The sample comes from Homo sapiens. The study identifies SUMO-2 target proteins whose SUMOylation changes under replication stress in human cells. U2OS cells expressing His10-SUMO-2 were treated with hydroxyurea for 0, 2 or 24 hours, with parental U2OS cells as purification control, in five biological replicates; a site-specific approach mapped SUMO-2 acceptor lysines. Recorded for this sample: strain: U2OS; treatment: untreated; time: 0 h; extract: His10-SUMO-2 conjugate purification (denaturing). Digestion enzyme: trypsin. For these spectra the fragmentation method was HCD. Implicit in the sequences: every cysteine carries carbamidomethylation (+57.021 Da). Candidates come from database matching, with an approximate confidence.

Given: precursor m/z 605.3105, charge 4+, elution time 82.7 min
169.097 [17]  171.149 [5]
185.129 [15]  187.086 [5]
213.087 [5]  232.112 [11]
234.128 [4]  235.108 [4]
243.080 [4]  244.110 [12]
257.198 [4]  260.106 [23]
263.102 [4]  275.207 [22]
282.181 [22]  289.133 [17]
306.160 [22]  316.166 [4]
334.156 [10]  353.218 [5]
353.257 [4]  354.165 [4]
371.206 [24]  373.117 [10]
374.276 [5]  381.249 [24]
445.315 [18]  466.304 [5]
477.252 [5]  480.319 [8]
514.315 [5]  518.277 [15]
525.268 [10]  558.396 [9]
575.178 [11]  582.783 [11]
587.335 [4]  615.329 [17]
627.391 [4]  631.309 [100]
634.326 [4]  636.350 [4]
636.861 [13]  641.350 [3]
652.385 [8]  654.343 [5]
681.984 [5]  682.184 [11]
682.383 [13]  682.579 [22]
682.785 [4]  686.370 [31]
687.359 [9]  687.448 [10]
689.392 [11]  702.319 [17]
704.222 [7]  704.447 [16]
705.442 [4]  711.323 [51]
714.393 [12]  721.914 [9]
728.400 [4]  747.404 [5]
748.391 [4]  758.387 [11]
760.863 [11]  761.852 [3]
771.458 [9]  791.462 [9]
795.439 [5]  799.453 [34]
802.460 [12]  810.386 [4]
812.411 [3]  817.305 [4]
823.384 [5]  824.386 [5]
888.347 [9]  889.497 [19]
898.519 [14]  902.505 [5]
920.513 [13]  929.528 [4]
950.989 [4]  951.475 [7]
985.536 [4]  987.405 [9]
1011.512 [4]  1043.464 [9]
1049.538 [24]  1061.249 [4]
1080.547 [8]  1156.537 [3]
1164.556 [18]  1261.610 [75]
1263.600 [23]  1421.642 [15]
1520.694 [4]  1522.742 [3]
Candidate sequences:
1) ALWFPALVVCPDCSDEIAVKK (near certain)
Modifications: only the fixed ones | Chemical formula: C110H172N26O31S2 | Monoisotopic mass: 2417.2123 Da | Matched intensity: 66% | Backbone bonds with an ion: 18 of 20 | Source protein: AT-rich interactive domain-containing protein 4B (ARID4B, Q4LE39) | Location: 189-209 | Protein's organism: Homo sapiens | Measured neutral mass: 2417.213 Da
Fragment matches:
169.097  internal PA
185.129  b2
213.087  internal PD
232.112  internal VC-CO
257.198  y2-H2O
260.106  internal VC
275.207  y2
282.181  internal PAL
306.160  internal WF-CO
316.166  internal FPA
334.156  internal WF
371.206  b3
373.117  internal CPD
374.276  y3
381.249  internal PALV
445.315  y4
480.319  internal PALVV
518.277  b4
525.268  y9^2
558.396  y5
575.178  internal PDCSD
582.783  y10^2
587.335  a5
615.329  b5
631.309  y11^2
634.326  y17^3
686.370  b6
687.448  y6
702.319  y12-H2O^2
704.222  internal PDCSDE
711.323  y12^2
760.863  y13^2
771.458  a7
799.453  b7
802.460  y7
810.386  y14^2
889.497  y8
898.519  b8
950.989  y17^2
1049.538  y9
1164.556  y10
1261.610  y11
1421.642  y12
1520.694  y13